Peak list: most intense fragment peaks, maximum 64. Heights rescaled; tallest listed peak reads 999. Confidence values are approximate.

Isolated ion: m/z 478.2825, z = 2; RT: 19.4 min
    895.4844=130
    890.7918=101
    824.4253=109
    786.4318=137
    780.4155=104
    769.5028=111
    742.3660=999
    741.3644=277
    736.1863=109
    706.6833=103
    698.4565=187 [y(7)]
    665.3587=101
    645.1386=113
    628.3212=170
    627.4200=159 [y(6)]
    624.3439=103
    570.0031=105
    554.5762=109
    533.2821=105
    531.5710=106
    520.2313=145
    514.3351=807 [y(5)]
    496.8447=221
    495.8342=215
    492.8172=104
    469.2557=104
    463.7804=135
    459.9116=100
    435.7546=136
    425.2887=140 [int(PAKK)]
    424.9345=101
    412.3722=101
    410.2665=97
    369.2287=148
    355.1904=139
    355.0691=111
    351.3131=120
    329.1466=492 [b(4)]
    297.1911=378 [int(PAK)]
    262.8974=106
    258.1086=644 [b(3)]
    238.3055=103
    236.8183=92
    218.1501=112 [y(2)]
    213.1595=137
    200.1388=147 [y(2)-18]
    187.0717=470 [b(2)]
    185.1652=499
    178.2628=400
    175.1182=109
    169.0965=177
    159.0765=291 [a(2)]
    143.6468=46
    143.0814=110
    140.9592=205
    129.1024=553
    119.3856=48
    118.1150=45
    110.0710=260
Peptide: DAAAIPAKKA
P(correct): 99%
PTMs: none; Matched intensity: 32%; Cleavages seen: 5 of 9; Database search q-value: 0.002; Organism: Homo sapiens

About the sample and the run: organism=Homo sapiens. The samples were not digested with a protease. Ion dissociation was performed by HCD.